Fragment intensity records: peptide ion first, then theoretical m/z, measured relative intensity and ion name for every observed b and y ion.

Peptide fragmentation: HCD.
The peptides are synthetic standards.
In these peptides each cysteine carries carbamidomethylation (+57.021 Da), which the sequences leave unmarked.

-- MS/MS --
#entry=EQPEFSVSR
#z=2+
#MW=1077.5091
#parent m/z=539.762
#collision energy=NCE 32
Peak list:
175.1190 [4] y1
258.1085 [10] b2
262.1510 [4] y2
361.2194 [3] y3
411.2112 [37] y7^2
448.2514 [15] y4
595.3198 [36] y5
724.3624 [18] y6
821.4152 [100] y7

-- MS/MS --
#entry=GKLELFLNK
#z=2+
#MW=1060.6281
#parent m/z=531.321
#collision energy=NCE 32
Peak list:
147.1128 [20] y1
186.1237 [100] b2
261.1557 [66] y2
299.2078 [32] b3
374.2398 [37] y3
428.2504 [14] b4
438.7631 [1] y7^2
458.2686 [1] b8^2
502.8106 [13] y8^2
521.3082 [36] y4
541.3344 [12] b5
634.3923 [41] y5
688.4028 [13] b6
763.4349 [57] y6
801.4869 [9] b7
876.5189 [91] y7
915.5298 [3] b8

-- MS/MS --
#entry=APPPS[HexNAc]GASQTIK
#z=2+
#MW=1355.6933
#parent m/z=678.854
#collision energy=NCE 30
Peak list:
147.1128 [8] y1
169.0972 [93] b2
260.1969 [2] y2
266.1499 [15] b3
546.2826 [2] y9^2
576.3351 [2] y5
594.8090 [71] y10^2
643.3353 [42] y11^2
647.3723 [2] y6
704.3937 [6] y7
1091.5579 [17] y9
1188.6107 [100] y10

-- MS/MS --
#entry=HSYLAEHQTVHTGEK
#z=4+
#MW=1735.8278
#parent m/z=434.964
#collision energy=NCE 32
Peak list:
147.1128 [55] y1
225.0982 [66] b2
276.1554 [6] y2
286.1454 [23] y5^2
286.6450 [5] b5^2
333.1768 [44] y3
346.1772 [14] y9^3
386.2034 [4] y7^2
388.1616 [76] b3
419.6957 [20] b7^2
434.2245 [100] y4
435.2108 [64] b11^3
450.2327 [5] y8^2
483.7250 [48] b8^2
487.9005 [5] b13^3
501.2456 [72] b4
518.7621 [56] y9^2
530.9147 [14] b14^3
534.2489 [53] b9^2
571.2834 [40] y5
572.2827 [49] b5
583.2834 [7] y10^2
583.7831 [19] b10^2
618.8020 [29] y11^2
670.3519 [14] y6
675.3441 [25] y12^2
701.3253 [51] b6
771.3995 [25] y7
838.3842 [12] b7
899.4581 [20] y8

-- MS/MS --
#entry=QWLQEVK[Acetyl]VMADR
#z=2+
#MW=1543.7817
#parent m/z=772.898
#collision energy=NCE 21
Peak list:
175.1190 [16] y1
290.1459 [22] y2
315.1452 [57] b2
361.1830 [53] y3
428.2292 [44] b3
492.2235 [85] y4
556.2878 [13] b4
559.2872 [40] y9^2
591.2919 [66] y5
615.8292 [31] y10^2
685.3304 [11] b5
708.8688 [10] y11^2
761.3975 [100] y6
784.3988 [14] b6
860.4658 [68] y7
954.5043 [10] b7
989.5084 [83] y8
1053.5728 [20] b8
1117.5670 [81] y9
1184.6133 [10] b9
1230.6511 [67] y10

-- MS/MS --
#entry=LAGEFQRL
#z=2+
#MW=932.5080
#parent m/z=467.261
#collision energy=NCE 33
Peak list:
132.1019 [5] y1
185.1284 [19] b2
242.1499 [5] b3
282.1686 [1] y4^2
288.2030 [4] y2
416.2616 [5] y3
563.3300 [28] y4
692.3726 [6] y5
749.3940 [100] y6
802.4206 [2] b7
820.4312 [62] y7

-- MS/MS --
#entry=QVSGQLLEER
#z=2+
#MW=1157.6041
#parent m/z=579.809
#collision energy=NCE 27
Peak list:
175.1190 [17] y1
228.1343 [36] b2
304.1616 [34] y2
315.1663 [5] b3
372.1878 [15] b4
394.2191 [4] y6^2
422.7298 [2] y7^2
433.2041 [52] y3
466.2458 [9] y8^2
500.2463 [2] b5
515.7800 [1] y9^2
546.2882 [66] y4
613.3304 [1] b6
659.3723 [62] y5
787.4308 [16] y6
844.4523 [20] y7
931.4843 [100] y8
1030.5527 [5] y9

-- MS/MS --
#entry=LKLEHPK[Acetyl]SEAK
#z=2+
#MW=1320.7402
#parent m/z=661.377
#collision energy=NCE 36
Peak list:
147.1128 [30] y1
218.1499 [26] y2
242.1863 [19] b2
355.2704 [6] b3
434.2245 [9] y4
484.2458 [7] y8^2
540.7878 [7] y9^2
604.3301 [7] y5
604.8353 [19] y10^2
621.3719 [8] b5
701.3828 [100] y6
838.4418 [19] y7
967.4843 [15] y8
1080.5684 [28] y9
1104.6047 [6] b9

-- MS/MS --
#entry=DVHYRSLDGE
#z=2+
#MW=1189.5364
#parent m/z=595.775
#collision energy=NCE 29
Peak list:
148.0604 [5] y1
205.0819 [9] y2
352.1616 [28] b3
436.2247 [5] b7^2
488.7278 [100] y8^2
493.7382 [31] b8^2
522.2489 [6] b9^2
538.2620 [13] y9^2
676.3260 [14] y6
839.3893 [53] y7
871.4421 [8] b7
976.4483 [17] y8

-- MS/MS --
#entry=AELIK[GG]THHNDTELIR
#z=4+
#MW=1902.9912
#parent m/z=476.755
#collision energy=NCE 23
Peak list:
175.1190 [3] y1
201.0870 [24] b2
201.1472 [1] y3^2
288.2030 [4] y2
314.1711 [3] b3
401.2871 [13] y3
425.2143 [5] b10^3
458.8969 [3] b11^3
493.2551 [7] y11^3
501.9111 [3] b12^3
522.7829 [2] b8^2
530.3297 [8] y4
530.9498 [23] y12^3
568.6444 [100] y13^3
611.6586 [16] y14^3
618.3100 [6] y10^2
631.3774 [5] y5
637.3178 [4] b10^2
687.8417 [4] b11^2
739.3790 [14] y11^2
752.3630 [9] b12^2
795.9210 [4] y12^2

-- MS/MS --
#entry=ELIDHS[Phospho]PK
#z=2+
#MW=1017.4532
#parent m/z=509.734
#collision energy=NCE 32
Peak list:
147.1128 [48] y1
243.1339 [51] b2
244.1656 [100] y2
274.6151 [10] y4^2
332.1285 [16] y5^2
388.6706 [37] y6^2
411.1639 [18] y3
445.2126 [25] y7^2
548.2228 [39] y4
663.2498 [58] y5
776.3339 [62] y6

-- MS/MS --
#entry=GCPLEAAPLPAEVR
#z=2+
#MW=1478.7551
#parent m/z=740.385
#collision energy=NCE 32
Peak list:
175.1190 [4] y1
218.0594 [9] b2
274.1874 [6] y2
315.1122 [3] b3
428.1962 [5] b4
557.2388 [3] b5
571.3198 [11] y5
628.2759 [4] b6
631.8588 [5] y12^2
684.4039 [2] y6
699.3130 [4] b7
781.4567 [100] y7
852.4938 [30] y8
923.5309 [39] y9
1052.5735 [28] y10
1165.6576 [6] y11
1262.7103 [14] y12

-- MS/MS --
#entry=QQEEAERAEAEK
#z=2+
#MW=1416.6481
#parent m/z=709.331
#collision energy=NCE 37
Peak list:
147.1128 [85] y1
257.1244 [20] b2
276.1554 [26] y2
347.1925 [42] y3
516.7515 [18] y9^2
547.2722 [14] y5
636.2786 [54] b11^2
645.3021 [12] y11^2
703.3734 [22] y6
832.4159 [23] y7
871.3904 [8] b7
903.4531 [60] y8
1032.4956 [47] y9
1071.4701 [17] b9
1142.5072 [14] b10
1161.5382 [100] y10
1271.5498 [25] b11
1289.5968 [13] y11

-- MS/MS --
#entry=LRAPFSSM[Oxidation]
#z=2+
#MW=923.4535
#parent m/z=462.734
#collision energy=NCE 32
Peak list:
166.0532 [100] y1
219.6448 [2] b4^2
253.0853 [40] y2
270.1924 [4] b2
340.1173 [6] y3
341.2296 [47] b3
438.2823 [5] b4
584.2385 [7] y5
585.3508 [47] b5
672.3828 [34] b6
759.4148 [21] b7